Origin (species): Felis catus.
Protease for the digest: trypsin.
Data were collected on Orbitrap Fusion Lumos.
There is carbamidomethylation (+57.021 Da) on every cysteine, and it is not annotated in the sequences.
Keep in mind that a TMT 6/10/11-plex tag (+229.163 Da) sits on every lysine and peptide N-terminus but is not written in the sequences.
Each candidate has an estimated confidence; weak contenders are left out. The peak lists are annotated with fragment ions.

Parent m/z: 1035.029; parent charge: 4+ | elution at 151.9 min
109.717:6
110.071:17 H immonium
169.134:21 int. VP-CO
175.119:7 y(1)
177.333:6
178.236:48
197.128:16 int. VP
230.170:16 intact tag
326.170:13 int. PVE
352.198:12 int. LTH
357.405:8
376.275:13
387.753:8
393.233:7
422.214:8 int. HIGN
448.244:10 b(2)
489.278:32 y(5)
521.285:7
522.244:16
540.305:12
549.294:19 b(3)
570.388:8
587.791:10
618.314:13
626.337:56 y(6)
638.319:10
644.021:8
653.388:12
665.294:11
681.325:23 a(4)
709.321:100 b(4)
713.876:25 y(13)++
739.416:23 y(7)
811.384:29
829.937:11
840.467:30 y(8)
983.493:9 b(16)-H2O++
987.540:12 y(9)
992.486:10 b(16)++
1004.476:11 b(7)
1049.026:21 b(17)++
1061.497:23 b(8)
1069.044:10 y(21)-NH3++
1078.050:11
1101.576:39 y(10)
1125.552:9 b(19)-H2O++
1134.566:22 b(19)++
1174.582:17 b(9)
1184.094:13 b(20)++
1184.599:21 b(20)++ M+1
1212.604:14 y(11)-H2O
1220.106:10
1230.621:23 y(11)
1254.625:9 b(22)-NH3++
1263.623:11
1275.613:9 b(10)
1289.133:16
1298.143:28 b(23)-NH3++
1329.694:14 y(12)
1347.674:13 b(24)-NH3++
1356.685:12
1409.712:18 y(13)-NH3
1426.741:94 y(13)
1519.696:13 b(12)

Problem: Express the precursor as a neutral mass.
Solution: 4136.087 Da, where the mass equals 4 times (m/z − 1.00728).

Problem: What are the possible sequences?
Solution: SMTCPPTGLTEDILTHIGNVASSVPVENFTIHGGLSR (99%)

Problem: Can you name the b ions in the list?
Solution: b2, b3, b4, b7, b8, b9, b10, b12, b16, b17, b19 and b20.